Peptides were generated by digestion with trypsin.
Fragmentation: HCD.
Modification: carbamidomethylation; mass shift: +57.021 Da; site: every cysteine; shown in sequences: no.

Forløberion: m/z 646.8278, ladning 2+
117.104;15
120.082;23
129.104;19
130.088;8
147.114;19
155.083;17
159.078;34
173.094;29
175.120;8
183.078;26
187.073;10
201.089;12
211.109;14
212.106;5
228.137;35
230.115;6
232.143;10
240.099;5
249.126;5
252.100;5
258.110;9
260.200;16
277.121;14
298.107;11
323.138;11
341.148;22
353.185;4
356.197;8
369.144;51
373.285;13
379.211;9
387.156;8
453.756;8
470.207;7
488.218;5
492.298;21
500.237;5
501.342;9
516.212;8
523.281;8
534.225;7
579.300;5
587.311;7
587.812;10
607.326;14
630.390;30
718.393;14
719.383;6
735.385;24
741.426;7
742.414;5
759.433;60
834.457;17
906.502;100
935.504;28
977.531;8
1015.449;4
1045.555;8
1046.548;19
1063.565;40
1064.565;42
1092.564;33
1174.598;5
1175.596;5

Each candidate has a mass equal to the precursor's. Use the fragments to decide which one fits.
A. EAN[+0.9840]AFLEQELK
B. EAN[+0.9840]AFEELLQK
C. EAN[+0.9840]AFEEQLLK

Final answer: C, EAN[+0.9840]AFEEQLLK.

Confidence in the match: high
Annotated peaks: 120.08 = immonium F, 129.10 = y1-H2O, 130.09 = y1-NH3, 147.11 = y1, 159.08 = internal-AN[+0.9840]-CO, 173.09 = a2, 183.08 = b2-H2O, 187.07 = internal-AN[+0.9840], 201.09 = b2, 230.12 = internal-EQ-CO, 240.10 = internal-EQ-H2O, 249.13 = internal-FE-CO, 258.11 = internal-EQ, 260.20 = y2, 277.12 = internal-FE, 298.11 = b3-H2O, 369.14 = b4-H2O, 373.29 = y3, 387.16 = b4, 453.76 = y7++, 500.24 = internal-EEQL, 501.34 = y4, 516.21 = b5-H2O, 534.23 = b5, 630.39 = y5, 741.43 = y6-H2O, 759.43 = y6, 906.50 = y7, 977.53 = y8, 1015.45 = b9-H2O, 1092.56 = y9